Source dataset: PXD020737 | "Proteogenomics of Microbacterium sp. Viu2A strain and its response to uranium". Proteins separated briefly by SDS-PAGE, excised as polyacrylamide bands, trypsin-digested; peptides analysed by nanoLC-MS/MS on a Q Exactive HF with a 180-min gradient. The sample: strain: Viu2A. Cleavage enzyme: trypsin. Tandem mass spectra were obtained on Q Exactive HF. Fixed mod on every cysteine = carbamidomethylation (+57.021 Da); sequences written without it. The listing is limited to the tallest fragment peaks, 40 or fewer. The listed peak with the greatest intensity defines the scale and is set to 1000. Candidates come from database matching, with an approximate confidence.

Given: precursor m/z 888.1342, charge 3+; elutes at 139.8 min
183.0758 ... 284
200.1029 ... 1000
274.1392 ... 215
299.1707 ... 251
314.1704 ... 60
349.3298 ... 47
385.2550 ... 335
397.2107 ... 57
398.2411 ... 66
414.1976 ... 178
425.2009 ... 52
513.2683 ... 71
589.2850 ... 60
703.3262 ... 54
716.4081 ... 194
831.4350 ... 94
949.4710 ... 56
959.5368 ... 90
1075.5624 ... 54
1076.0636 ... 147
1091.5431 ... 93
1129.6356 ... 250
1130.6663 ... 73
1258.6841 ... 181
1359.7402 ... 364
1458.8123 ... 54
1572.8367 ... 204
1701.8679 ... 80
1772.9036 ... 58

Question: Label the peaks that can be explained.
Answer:
b2-NH3 183.0758
b2 200.1029
b3 299.1707
int VDV 314.1704
y3 385.2550
b4 414.1976
b5 513.2683
y6 716.4081
y7 831.4350
y8 959.5368
y19^2 1075.5624
y10 1129.6356
y11 1258.6841
y12 1359.7402
y13 1458.8123
y14 1572.8367
y15 1701.8679
y16 1772.9036

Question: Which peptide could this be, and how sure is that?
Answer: {"AQVDVYTLAENVTEGLKDMTVPLR": "99%"}

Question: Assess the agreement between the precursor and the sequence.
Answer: Theoretical m/z 888.1301; mass error +4.7 ppm.

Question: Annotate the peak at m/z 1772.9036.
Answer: Ion y16 is the peak at m/z 1772.9036: the last 16 residues (AENVTEGLKDMTVPLR), charge 1+.

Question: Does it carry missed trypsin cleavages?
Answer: Uncut after K17; total 1.

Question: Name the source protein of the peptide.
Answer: Flavodoxin-dependent (E)-4-hydroxy-3-methylbut-2-enyl-diphosphate synthase (ispG, A0ACD4B218, Microbacterium maritypicum), residues 286 to 309.